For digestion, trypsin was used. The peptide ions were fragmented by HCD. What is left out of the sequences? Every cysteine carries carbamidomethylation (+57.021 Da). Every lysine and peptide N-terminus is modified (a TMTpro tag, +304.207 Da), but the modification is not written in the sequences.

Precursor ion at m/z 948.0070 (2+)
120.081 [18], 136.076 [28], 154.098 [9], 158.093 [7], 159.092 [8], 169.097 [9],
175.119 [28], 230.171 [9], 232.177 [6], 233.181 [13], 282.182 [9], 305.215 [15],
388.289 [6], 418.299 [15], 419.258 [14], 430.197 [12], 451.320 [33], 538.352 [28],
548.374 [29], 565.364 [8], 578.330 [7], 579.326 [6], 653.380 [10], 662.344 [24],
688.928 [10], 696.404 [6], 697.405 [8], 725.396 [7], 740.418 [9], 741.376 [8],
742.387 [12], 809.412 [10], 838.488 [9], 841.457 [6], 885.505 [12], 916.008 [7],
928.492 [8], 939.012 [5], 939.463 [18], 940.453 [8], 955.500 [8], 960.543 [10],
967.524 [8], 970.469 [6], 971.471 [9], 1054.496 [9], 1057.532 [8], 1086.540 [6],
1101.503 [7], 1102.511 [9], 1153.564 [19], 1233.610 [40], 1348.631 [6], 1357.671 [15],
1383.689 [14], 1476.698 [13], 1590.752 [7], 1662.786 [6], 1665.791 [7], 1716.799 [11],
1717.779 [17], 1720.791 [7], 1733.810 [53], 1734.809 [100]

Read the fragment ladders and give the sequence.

The 2+ precursor at m/z 948.0070 corresponds to a neutral mass of 1893.999 Da.

y series | from C-terminus | start H2O + H+ (19.018):
y1 451.320: +432.302 = K(+304.21)
y2 538.352: +87.032 = S
y3 653.380: +115.028 = perhaps D
y4 740.418: +87.038 = S
y5 841.457: +101.039 = T
y6 928.492: +87.035 = S
y7 1057.532: +129.040 = E
End of the y ladder to MH+: 837.47 = residues left unassigned

b series read N-terminus first; origin at a proton (1.007):
b1 418.299: +417.292 = L/I with the terminal +304.21
b2 578.330: +160.031 = C(+57.02)
b3 725.396: +147.066 = F
b4 838.488: +113.092 = L/I
b5 967.524: +129.036 = E
b 1357.671: +390.147 = residues left unassigned
Remainder from the last b ion to MH+ minus water: 519.33 = a mass that would fit K(+304.21) + S

Together the steps give LCFLESTS[115.028 Da]SK, with each open stretch written as its mass. Mass does not tell L from I, so L stands for either.

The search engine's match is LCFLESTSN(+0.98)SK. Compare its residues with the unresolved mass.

- N(+0.98): calculated 115.027, observed 115.028
Peptide mass: 1894.000 Da (calculated).

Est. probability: 99%
Fragment assignments: [(120.081, "F immonium"), (305.215, "intact tag"), (418.299, "b1"), (451.320, "y1"), (538.352, "y2"), (578.330, "b2"), (653.380, "y3"), (697.405, "a3"), (725.396, "b3"), (740.418, "y4"), (838.488, "b4"), (841.457, "y5"), (928.492, "y6"), (967.524, "b5"), (1057.532, "y7"), (1357.671, "b9")]